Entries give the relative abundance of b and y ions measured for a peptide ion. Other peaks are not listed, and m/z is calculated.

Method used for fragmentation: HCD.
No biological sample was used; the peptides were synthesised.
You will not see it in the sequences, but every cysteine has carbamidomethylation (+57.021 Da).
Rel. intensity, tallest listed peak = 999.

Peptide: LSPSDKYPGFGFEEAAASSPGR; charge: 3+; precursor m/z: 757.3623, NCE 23
175.119	46	y1
201.123	218	b2
329.193	257	y3
358.688	28	y8++
416.225	400	y4
487.731	39	y10++
503.257	858	y5
561.265	44	y11++
574.294	975	y6
628.330	42	b6
645.331	999	y7
648.817	95	b12++
691.820	20	y14++
713.338	603	b13++
716.369	566	y8
740.347	361	y15++
777.859	282	b14++
791.393	227	b7
813.378	384	b15++
821.878	49	y16++
845.411	349	y9
848.896	356	b16++
884.415	251	b17++
885.926	29	y17++
927.931	142	b18++
943.439	63	y18++
945.468	41	b9
971.447	50	b19++
974.454	184	y10
986.955	72	y19++
1035.482	578	y20++
1078.998	59	y21++
1092.536	83	b10
1121.522	26	y11
1149.557	70	b11
1178.544	63	y12
1296.626	80	b12
1425.668	52	b13
1479.686	33	y15

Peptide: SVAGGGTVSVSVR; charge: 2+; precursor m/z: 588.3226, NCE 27
175.119	53	y1
187.108	825	b2
258.145	231	b3
274.187	23	y2
315.166	58	b4
361.219	161	y3
372.188	45	b5
374.222	5	y7++
429.209	13	b6
431.243	11	y9++
459.754	44	y10++
460.288	91	y4
495.272	382	y11++
530.257	28	b7
544.807	23	y12++
547.320	494	y5
629.325	14	b8
646.388	320	y6
716.357	10	b9
747.436	171	y7
804.457	211	y8
861.479	343	y9
918.500	729	y10
989.537	999	y11

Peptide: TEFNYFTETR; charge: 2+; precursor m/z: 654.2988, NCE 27
175.119	43	y1
231.098	999	b2
276.167	171	y2
327.166	4	y5++
378.166	135	b3
405.209	109	y3
408.698	14	y6++
465.719	11	y7++
492.209	89	b4
506.257	415	y4
539.254	107	y8++
603.775	7	y9++
653.325	808	y5
655.272	106	b5
802.341	17	b6
816.389	566	y6
903.388	4	b7
930.432	592	y7
1077.500	987	y8
1206.543	26	y9

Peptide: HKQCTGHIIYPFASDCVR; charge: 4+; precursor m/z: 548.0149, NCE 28
175.119	48	y1
274.187	26	y2
318.642	50	y5++
359.187	30	b9+++
413.541	232	b10+++
425.193	107	b7++
434.218	122	y3
445.892	100	b11+++
476.221	58	y8++
481.735	147	b8++
538.277	316	b9++
549.245	140	y4
557.753	24	y9++
619.809	999	b10++
636.277	471	y5
668.335	98	b11++
670.837	26	y11++
707.314	435	y6
741.869	220	b12++
777.388	96	b13++
854.383	90	y7
951.435	38	y8
1075.547	27	b9

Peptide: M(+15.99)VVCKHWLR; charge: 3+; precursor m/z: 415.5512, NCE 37
175.119	846	y1
247.111	35	b2
288.203	383	y2
306.174	301	y4++
346.180	35	b3
450.237	170	y6++
474.282	999	y3
499.771	69	y7++
506.210	27	b4
611.341	845	y4
634.305	31	b5
739.436	265	y5
899.467	170	y6

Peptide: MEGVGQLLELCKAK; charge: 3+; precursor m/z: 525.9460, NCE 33
147.113	612	y1
218.150	184	y2
261.090	475	b2
310.183	133	y5++
318.112	168	b3
346.245	209	y3
417.180	77	b4
431.247	117	y7++
487.789	123	y8++
506.276	422	y4
551.818	69	y9++
580.329	663	y10++
619.360	999	y5
629.863	112	y11++
658.374	693	y12++
679.844	73	b12++
715.363	175	b13++
722.895	315	y13++
748.402	869	y6
861.486	814	y7
974.570	525	y8
1159.650	257	y10